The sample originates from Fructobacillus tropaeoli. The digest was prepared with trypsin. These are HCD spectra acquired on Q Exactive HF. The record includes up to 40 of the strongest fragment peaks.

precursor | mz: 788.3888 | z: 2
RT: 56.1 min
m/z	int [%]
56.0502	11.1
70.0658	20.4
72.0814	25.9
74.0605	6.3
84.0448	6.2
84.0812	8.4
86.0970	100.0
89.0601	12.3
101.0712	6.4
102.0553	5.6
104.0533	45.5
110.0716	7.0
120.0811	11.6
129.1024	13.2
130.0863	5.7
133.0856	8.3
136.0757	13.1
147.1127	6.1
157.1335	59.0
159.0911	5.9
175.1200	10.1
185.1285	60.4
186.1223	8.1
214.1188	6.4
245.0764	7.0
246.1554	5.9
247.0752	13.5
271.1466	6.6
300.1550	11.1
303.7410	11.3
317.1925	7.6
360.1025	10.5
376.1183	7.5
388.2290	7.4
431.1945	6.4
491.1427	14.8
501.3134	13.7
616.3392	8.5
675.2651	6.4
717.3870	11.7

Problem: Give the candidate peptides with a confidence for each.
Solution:
#1 ALMDEDIATDLAAAR - high

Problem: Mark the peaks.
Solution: 74.0605 (T immonium) | 84.0448 (E-H2O immonium) | 86.0970 (L/I immonium) | 102.0553 (E immonium) | 104.0533 (M immonium) | 157.1335 (a2) | 175.1200 (y1) | 185.1285 (b2) | 214.1188 (internal AAA) | 245.0764 (internal DE) | 246.1554 (y2) | 247.0752 (internal MD) | 300.1550 (internal DIA) | 317.1925 (y3) | 360.1025 (internal DED) | 376.1183 (internal MDE) | 388.2290 (y4) | 431.1945 (b4) | 491.1427 (internal MDED) | 501.3134 (y5) | 616.3392 (y6) | 675.2651 (b6) | 717.3870 (y7)